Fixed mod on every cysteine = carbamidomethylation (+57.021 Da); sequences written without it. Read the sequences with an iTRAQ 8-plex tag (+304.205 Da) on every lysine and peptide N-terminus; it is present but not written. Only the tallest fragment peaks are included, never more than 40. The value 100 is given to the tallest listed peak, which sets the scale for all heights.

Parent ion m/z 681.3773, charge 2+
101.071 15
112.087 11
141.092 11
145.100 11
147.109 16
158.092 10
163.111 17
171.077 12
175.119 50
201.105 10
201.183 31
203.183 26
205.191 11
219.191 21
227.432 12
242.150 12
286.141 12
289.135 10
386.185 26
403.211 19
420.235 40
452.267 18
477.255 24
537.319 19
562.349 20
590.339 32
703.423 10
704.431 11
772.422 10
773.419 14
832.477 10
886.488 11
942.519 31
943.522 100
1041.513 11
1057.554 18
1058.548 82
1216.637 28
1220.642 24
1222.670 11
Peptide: DGILQQPMR - 99%
Theoretical neutral mass: 1360.7440 Da | Error: -2.9 ppm | Explained intensity: 36% | Protein: Elongator complex protein 2 (ELP2, A0A8C2S6E5) | Location: 298-306
Identified fragments:
101.071,imm Q
112.087,imm R-NH3
158.092,y1-NH3
175.119,y1
289.135,y2-NH3
386.185,y3-NH3
403.211,y3
420.235,b1
477.255,b2
562.349,a3
590.339,b3
703.423,b4
772.422,y6
942.519,y8

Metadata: The analysed material came from Capra hircus. Sample conditions: strain: Anhui white goat; material: ovary; itraq mix: prepubertal and pubertal ovaries. The proteins underwent trypsin digestion. Acquisition instrument: Q Exactive HF.